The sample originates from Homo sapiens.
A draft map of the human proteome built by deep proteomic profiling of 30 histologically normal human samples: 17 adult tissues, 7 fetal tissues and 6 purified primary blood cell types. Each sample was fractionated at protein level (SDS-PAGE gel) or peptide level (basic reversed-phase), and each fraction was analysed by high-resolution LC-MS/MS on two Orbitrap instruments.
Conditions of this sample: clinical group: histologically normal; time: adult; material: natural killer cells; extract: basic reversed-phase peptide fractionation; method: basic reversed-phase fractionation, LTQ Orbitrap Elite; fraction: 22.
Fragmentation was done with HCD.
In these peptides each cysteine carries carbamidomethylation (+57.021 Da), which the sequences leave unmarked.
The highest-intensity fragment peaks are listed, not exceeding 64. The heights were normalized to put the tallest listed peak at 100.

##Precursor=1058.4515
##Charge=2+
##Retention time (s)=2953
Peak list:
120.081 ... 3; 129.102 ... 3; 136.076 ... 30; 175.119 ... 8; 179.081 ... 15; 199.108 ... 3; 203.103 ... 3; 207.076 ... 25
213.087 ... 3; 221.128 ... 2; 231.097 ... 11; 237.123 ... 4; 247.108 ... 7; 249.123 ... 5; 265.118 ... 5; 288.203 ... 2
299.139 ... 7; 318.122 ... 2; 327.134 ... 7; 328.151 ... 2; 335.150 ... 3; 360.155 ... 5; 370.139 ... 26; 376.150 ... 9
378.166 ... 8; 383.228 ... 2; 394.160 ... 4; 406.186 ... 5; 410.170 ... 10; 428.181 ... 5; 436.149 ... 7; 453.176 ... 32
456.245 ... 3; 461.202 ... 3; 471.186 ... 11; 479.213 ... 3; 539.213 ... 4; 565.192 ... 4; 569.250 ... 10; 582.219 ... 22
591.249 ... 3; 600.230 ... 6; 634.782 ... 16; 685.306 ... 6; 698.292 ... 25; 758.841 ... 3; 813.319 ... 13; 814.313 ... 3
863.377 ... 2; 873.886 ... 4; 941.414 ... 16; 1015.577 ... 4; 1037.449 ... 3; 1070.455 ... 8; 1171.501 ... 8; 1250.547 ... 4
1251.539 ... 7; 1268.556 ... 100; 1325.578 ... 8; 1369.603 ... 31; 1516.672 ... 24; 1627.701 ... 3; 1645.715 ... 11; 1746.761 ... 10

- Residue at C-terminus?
  Arginine, written R.

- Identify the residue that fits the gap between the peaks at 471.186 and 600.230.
  The peaks are 129.044 apart, matching glutamate (E) with residue mass 129.043.

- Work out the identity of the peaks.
  175.119 = y1+ +R, 335.150 = y2+ +C, 406.186 = y3+ +A, 569.250 = y4+ +Y, 698.292 = y5+ +E, 813.319 = y6+ +D, 941.414 = y7+ +K, 1070.455 = y8+ +E, 1171.501 = y9+ +T, 1268.556 = y10+ +P, 634.782 = y10++, 1369.603 = y11+ +T, 685.306 = y11++, 1516.672 = y12+ +F, 758.841 = y12++, 1645.715 = y13+ +E, 1746.761 = y14+ +T, 873.886 = y14++, 207.076 = b1+ +(+43.01)-Y, 370.139 = b2+ +Y, 471.186 = b3+ +T, 600.230 = b4+ +E, 318.122 = y2-NH3+, 1250.547 = y10-H2O+, 1251.539 = y10-NH3+, 1627.701 = y13-H2O+, 453.176 = b3-H2O+, 582.219 = b4-H2O+, 179.081 = a1+, 199.108 = int(TP), 203.103 = int(TE-CO), 213.087 = int(TE-H2O), 221.128 = int(FT-CO), 231.097 = int(TE), 237.123 = int(YT-CO), 247.108 = int(YT-H2O), 249.123 = int(FT), 265.118 = int(YT), 328.151 = int(PTE), 360.155 = int(TEF-H2O), 376.150 = int(YTE-H2O), 378.166 = int(TEF), 394.160 = int(YTE), 456.245 = int(PTEK), 479.213 = int(TEFT), 120.081 = immonium F, 136.076 = immonium Y

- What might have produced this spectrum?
  (+43.01)-YYTEFTPTEKDEYACR
Chance of being right: 0.99